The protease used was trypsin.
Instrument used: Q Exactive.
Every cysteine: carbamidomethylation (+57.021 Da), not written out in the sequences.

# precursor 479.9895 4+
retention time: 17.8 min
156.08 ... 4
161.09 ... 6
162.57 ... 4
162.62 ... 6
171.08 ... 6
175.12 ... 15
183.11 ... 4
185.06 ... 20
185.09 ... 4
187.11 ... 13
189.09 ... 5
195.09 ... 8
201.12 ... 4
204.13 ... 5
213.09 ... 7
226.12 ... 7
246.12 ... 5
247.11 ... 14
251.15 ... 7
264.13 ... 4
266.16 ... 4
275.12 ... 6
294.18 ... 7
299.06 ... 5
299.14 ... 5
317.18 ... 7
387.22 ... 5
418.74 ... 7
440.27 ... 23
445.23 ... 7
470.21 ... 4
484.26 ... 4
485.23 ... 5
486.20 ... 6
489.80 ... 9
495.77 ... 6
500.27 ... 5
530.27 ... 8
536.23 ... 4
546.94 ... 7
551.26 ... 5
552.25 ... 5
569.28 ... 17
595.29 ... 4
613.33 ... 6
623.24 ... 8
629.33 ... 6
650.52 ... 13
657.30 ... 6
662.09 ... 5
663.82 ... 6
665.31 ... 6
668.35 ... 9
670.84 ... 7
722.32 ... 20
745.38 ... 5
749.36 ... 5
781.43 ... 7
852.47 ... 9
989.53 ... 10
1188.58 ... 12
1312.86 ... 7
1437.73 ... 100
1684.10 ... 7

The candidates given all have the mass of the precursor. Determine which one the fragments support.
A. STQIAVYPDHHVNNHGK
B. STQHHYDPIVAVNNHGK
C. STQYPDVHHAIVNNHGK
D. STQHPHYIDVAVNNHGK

Choose C, STQYPDVHHAIVNNHGK. Compare the matched b and y ions: 4 for A, 4 for B, 10 for C and 5 for D.

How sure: 0.99
Ion assignments: y13 1437.73, y5 569.28, y2-NH3 187.11, y9 989.53, y8 852.47, y6 668.35, y12 2+ 670.84, y7 781.43, VHHA internal 445.23, y11 2+ 613.33, a2 161.09, b2-H2O 171.08, y5-NH3 552.25, y2 204.13, b2 189.09, b3-H2O 299.14